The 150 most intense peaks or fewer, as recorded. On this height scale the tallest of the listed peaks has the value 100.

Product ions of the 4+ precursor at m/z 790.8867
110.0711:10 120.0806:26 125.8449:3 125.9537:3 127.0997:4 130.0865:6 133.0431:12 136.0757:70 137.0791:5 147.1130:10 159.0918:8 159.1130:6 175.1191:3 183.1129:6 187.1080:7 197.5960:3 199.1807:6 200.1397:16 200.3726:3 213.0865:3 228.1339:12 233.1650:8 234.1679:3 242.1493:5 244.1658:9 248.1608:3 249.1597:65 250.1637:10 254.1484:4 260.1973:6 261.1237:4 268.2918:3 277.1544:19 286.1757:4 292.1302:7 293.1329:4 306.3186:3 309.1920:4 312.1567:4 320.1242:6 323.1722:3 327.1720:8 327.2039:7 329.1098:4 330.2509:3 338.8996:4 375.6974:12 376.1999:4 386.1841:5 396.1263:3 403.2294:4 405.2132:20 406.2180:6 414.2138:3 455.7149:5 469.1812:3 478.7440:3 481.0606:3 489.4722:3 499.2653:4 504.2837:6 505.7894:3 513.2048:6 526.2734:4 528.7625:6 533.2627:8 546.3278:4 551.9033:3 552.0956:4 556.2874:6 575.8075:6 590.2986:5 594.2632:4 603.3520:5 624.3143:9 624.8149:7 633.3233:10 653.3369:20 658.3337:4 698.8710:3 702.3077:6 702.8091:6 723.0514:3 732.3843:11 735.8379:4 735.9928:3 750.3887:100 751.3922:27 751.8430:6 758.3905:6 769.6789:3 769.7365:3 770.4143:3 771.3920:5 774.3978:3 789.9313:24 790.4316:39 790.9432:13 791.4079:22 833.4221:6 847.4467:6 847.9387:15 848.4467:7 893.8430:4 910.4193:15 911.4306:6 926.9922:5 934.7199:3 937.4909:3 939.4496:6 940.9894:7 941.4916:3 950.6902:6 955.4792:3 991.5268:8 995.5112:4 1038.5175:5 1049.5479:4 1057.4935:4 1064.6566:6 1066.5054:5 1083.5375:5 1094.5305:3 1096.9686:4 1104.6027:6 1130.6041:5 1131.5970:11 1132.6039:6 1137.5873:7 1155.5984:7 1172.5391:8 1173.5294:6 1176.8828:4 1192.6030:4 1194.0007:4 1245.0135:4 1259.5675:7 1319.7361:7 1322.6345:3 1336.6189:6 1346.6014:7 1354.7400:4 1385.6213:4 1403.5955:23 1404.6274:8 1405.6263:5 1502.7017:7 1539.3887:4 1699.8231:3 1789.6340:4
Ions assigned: 147.1130 y1 +K | 248.1608 y2 +T | 499.2653 y4 +HN | 556.2874 y5 +G | 653.3369 y6 +P | 327.1720 y6 2+ | 750.3887 y7 +P | 375.6974 y7 2+ | 910.4193 y8 +C(cam) | 455.7149 y8 2+ | 1057.4935 y9 +F | 1172.5391 y10 +D | 1259.5675 y11 +S | 1346.6014 y12 +S | 1403.5955 y13 +G | 702.3077 y13 2+ | 1502.7017 y14 +V | 751.8430 y14 2+ | 277.1544 b2 +YI | 405.2132 b3 +Q | 504.2837 b4 +V | 603.3520 b5 +V | 1130.6041 b9 | 130.0865 y1-NH3 | 732.3843 y7-H2O | 771.3920 b13-H2O 2+ | 1322.6345 b24-H2O 2+ | 249.1597 a2 | 159.1130 int(SV-CO) | 187.1080 int(SV) | 200.1397 int(QV-CO) | 228.1339 int(QV) | 242.1493 int(IQ) | 286.1757 int(SVV) | 327.2039 int(QVV) | 414.2138 int(YLH) | 110.0711 immonium H | 120.0806 immonium F | 133.0431 immonium C(cam) | 136.0757 immonium Y | 137.0791 immonium Y isotope | 250.1637 a2 isotope | 376.1999 y7 2+ isotope | 406.2180 b3 isotope | 702.8091 y13 2+ isotope | 751.3922 y7 isotope | 911.4306 y8 isotope
First choice: YIQVVYLHNNN(deam)ISVVGSSDFC(cam)PPGHNTK - weak, 40% / YIQVVYLHNN(deam)NISVVGSSDFC(cam)PPGHNTK - very weak, 30% / YIQVVYLHN(deam)NNISVVGSSDFC(cam)PPGHNTK - very weak, 20% / YIQVVYLHNNNISVVGSSDFC(cam)PPGHNTK as its M+1 isotope - very weak, 5%
Neutral mass: 3159.518 Da

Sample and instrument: Biological source: Homo sapiens. Sample conditions: clinical group: histologically normal; time: adult; material: urinary bladder; extract: SDS-PAGE gel protein fractionation; method: gel fractionation, LTQ Orbitrap Elite; fraction: 11. The protease used was trypsin. Precursors were fragmented using HCD.